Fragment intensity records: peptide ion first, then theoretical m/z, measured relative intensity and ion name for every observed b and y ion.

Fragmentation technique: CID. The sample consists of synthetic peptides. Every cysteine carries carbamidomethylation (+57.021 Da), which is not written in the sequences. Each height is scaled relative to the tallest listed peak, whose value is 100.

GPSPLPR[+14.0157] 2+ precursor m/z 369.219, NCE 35
<peaks>
155.081, int 18 b(2)+
189.135, int 3 y(1)+
242.114, int 50 b(3)+
248.666, int 26 y(4)++
286.187, int 17 y(2)+
292.182, int 39 y(5)++
339.166, int 10 b(4)+
340.708, int 11 y(6)++
399.271, int 11 y(3)+
452.250, int 5 b(5)+
496.324, int 100 y(4)+
583.356, int 33 y(5)+
</peaks>

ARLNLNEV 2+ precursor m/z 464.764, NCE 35
<peaks>
228.146, int 6 b(2)+
247.129, int 5 y(2)+
341.230, int 9 b(3)+
361.172, int 9 y(3)+
406.225, int 100 b(7)++
429.246, int 3 y(7)++
455.272, int 82 b(4)+
474.256, int 2 y(4)+
568.357, int 20 b(5)+
588.299, int 16 y(5)+
682.399, int 19 b(6)+
701.383, int 6 y(6)+
811.442, int 36 b(7)+
</peaks>

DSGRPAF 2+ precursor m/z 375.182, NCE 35
<peaks>
166.086, int 35 y(1)+
203.066, int 35 b(2)+
237.123, int 2 y(2)+
292.643, int 7 b(6)++
317.669, int 7 y(6)++
334.176, int 31 y(3)+
416.189, int 30 b(4)+
490.277, int 6 y(4)+
547.299, int 100 y(5)+
584.279, int 31 b(6)+
</peaks>